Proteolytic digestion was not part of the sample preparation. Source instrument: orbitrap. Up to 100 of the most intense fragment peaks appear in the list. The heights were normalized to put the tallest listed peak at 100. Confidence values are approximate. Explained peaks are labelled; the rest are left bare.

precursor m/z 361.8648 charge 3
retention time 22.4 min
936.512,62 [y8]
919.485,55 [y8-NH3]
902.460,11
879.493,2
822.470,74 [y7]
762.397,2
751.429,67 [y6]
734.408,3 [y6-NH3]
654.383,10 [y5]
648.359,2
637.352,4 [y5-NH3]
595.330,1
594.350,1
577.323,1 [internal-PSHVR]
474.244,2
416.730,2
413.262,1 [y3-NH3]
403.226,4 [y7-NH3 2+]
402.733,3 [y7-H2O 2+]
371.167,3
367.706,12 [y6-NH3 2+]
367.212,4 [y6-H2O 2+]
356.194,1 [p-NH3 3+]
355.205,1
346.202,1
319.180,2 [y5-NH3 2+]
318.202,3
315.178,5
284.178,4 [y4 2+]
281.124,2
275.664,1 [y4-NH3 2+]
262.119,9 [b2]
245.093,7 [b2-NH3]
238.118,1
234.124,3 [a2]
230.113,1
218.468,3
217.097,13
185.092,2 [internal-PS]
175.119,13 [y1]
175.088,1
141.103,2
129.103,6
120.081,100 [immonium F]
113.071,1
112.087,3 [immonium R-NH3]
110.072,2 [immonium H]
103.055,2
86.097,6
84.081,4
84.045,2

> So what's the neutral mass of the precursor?
That works out to 1082.573 Da: (m/z − 1.00728) × 3.

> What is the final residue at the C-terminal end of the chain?
Arginine, R.

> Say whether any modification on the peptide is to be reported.
No modifications to list.

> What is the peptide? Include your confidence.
{"FNAPSHVRR": "99%"}

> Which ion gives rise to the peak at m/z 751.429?
For m/z 751.429, the assignment is y6: the last 6 residues (PSHVRR), charge 1+.